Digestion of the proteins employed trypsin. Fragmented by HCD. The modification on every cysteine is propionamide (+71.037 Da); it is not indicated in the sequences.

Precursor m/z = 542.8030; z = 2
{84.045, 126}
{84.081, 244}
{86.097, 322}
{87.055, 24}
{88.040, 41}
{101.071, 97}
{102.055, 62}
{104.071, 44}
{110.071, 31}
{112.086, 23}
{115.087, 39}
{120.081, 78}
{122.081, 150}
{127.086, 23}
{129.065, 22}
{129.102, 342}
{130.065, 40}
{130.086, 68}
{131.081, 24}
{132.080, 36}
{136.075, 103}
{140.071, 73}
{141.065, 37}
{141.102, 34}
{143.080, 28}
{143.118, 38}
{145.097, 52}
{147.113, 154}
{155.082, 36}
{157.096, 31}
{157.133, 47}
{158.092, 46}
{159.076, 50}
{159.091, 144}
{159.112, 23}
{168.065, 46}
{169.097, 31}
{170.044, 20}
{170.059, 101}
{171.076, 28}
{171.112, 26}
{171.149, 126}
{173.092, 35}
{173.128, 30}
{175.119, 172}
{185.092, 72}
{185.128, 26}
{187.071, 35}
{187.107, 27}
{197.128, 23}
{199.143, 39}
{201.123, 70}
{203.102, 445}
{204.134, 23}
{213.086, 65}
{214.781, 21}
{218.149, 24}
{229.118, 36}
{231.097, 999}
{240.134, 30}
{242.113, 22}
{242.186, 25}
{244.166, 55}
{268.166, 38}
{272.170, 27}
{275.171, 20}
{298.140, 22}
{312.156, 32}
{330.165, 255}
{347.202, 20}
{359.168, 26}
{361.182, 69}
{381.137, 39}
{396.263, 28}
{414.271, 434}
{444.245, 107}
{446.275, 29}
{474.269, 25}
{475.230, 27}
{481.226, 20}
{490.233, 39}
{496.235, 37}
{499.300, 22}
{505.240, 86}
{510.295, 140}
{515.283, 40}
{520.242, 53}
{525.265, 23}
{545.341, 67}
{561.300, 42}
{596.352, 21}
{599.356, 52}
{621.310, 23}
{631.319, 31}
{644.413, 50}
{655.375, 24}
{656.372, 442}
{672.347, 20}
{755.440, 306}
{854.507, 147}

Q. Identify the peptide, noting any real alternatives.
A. TEVVGGQPGLK
Reliability: 99%

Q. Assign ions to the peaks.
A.
E-18 immonium: 84.045
K-17 immonium: 84.081
L/I immonium: 86.097
Q immonium: 101.071
E immonium: 102.055
int(PG-28): 127.086
y1-18: 129.102
y1-17: 130.086
int(GL-28): 143.118
y1: 147.113
int(PG): 155.082
int(VG): 157.096
int(GL): 171.112
int(VV-28): 171.149
int(VV): 199.143
int(EV-28): 201.123
a2: 203.102
b2-18: 213.086
int(EV): 229.118
b2: 231.097
y2-18: 242.186
int(PGL): 268.166
b3-18: 312.156
b3: 330.165
y4-18: 396.263
y4: 414.271
b6-18: 525.265
y6: 599.356
y7: 656.372
y8: 755.440
y9: 854.507

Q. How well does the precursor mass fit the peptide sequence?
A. The mass error is -0.9 ppm, as the calculated m/z is 542.8035.

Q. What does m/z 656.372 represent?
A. m/z 656.372 is y7: the last 7 residues (GGQPGLK), charge 1+.

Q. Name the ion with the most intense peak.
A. That's b2 at m/z 231.097, in other words the first 2 residues (TE), charge 1+.

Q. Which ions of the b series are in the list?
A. b2 and b3.